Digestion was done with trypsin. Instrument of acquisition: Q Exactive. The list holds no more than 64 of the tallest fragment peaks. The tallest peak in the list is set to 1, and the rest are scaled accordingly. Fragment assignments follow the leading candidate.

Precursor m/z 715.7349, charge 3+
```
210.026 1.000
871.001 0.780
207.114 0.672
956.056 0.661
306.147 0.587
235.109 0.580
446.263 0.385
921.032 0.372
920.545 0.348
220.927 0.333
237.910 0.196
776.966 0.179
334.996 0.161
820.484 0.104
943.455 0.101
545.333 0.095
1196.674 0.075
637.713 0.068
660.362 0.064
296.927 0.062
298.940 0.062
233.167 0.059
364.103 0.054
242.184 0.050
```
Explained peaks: 871.001: y16(2+); 207.114: a2; 956.056: y18(2+); 306.147: b3; 235.109: b2; 446.263: y4; 920.545: y17(2+); 776.966: y14(2+); 820.484: y15(2+); 545.333: y5; 660.362: y6
Peptide matches:
1. AYAVTSPARLDVLKDVPTTK | 90%
Modifications: none
Calculated monoisotopic mass: 2144.1841 Da
Precursor mass error: -0.6 ppm
Share of listed intensity explained: 63%
Backbone bonds with an ion: 8 of 19
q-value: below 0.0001
Measured neutral mass: 2144.183 Da
Order not fixed by the main ion series: A1-Y2, P7-K14, P17-K20